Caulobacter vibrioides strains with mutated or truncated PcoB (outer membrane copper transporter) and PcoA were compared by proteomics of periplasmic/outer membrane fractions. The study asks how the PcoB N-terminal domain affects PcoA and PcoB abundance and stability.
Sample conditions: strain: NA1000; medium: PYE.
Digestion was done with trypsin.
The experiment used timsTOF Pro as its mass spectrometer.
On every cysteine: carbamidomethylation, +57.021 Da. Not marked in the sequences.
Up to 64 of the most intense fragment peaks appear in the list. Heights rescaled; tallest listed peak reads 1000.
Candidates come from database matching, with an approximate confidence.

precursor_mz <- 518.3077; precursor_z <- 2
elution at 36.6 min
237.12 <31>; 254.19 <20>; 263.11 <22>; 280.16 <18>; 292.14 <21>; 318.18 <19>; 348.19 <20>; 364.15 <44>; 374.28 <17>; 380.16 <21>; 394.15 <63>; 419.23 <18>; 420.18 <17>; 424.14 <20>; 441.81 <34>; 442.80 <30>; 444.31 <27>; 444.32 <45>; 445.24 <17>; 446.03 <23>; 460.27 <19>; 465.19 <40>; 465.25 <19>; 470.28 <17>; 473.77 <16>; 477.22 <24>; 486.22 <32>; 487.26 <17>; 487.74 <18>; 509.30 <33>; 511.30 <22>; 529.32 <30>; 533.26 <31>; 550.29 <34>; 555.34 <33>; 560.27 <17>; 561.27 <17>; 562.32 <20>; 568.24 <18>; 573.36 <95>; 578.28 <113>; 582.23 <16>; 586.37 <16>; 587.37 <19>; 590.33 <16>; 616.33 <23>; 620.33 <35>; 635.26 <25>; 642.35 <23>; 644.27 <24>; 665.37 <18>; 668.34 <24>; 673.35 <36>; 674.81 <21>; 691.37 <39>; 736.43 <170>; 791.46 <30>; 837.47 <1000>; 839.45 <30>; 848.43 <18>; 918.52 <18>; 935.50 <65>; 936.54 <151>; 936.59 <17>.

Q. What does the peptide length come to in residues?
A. It contains 9 residues.

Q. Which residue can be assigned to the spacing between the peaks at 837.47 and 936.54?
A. The gap amounts to 99.07; the matching residue is valine (V) at residue mass 99.07.

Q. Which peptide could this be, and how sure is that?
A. VVTYEALLK (confidence 0.99)

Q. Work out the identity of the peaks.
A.
444.32  y_4
573.36  y_5
736.43  y_6
837.47  y_7
936.54  y_8
555.34  y_5-H2O
918.52  y_8-H2O
460.27  y_8-NH3++
445.24  b_4-H2O
509.30  precursor-H2O++
364.15  internal-YEA